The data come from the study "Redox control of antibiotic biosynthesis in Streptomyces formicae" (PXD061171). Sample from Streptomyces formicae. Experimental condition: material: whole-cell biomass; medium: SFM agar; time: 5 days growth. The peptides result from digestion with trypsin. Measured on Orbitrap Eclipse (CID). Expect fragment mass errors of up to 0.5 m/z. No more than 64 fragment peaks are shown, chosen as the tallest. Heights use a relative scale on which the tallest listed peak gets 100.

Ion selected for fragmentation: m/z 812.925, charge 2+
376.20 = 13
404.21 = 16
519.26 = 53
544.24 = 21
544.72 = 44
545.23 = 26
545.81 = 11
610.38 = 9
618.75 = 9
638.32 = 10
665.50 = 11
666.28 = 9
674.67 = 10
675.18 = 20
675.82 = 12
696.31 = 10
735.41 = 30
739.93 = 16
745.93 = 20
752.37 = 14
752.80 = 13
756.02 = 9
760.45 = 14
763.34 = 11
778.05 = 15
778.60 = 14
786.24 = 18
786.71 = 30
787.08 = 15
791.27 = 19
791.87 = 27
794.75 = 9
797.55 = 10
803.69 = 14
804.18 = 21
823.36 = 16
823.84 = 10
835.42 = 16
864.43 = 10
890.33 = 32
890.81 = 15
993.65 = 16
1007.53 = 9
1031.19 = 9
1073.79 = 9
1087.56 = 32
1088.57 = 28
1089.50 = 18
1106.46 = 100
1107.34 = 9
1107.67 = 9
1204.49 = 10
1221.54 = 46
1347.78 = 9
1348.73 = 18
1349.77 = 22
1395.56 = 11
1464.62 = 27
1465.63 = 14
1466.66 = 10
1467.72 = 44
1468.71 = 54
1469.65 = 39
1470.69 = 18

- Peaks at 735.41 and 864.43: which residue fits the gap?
  The gap is 129.02, which matches glutamate (E), residue mass 129.04.

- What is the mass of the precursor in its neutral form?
  1623.835 Da; that is (m/z − 1.00728) times 2.

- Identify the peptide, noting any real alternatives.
  1. [TMTpro]-VDGANEWQVFR - 99%

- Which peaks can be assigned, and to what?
  - 376.20: a1
- 404.21: b1
- 519.26: b2
- 544.72: y9-H2O^2
- 735.41: y5
- 804.18: prec-H2O^2
- 864.43: y6
- 890.33: b6
- 1106.46: y9
- 1107.34: y9 iso1
- 1204.49: b8 or y10-NH3
- 1221.54: y10

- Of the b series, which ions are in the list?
  b1, b2 and b6.

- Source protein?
  Sugar ABC transporter permease (J4032_31865, A0ABY3WUW9), residues 352 to 362; number of other genes with the same peptide: 1.